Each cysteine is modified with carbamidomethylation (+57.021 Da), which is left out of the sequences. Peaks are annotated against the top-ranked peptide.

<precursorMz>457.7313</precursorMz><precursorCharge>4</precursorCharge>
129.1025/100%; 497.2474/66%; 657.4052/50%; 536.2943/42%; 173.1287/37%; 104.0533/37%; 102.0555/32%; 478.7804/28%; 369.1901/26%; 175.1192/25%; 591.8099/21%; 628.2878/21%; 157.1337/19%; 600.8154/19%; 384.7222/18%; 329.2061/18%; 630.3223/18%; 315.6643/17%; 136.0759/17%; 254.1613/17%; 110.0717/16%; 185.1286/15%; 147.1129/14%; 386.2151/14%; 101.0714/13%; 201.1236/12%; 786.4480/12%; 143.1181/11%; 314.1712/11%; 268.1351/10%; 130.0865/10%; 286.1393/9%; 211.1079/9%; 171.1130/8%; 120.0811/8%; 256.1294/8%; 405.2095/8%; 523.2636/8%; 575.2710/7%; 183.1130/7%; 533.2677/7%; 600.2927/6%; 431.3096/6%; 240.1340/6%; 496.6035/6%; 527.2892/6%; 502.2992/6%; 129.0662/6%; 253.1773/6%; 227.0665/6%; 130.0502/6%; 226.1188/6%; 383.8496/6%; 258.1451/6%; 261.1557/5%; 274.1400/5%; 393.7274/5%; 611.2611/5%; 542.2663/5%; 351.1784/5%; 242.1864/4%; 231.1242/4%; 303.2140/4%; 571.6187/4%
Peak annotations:
497.2474 b4
657.4052 y5
536.2943 y9^2
104.0533 immonium M
102.0555 immonium E
478.7804 y8^2
369.1901 b3
175.1192 y1
591.8099 y10-18^2
628.2878 b5
600.8154 y10^2
384.7222 y6-18^2
329.2061 y5^2
254.1613 b2
101.0714 immonium Q
786.4480 y6
143.1181 internal GL-28
286.1393 internal DGL
171.1130 internal GL
600.2927 a5
431.3096 y3
240.1340 internal EK-18
527.2892 y9-18^2
258.1451 internal EK
393.7274 y6^2
611.2611 b5-17
351.1784 b3-18
303.2140 y2
Best hit: RPDQMEDGLEPEKKR
Conf.: 99%
Modifications: none; Intensity explained: 54%; Organism: Homo sapiens; Neutral mass: 1826.896 Da

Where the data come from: Taxon: Homo sapiens. The peptides come from proteins digested with trypsin. Dissociation method: HCD.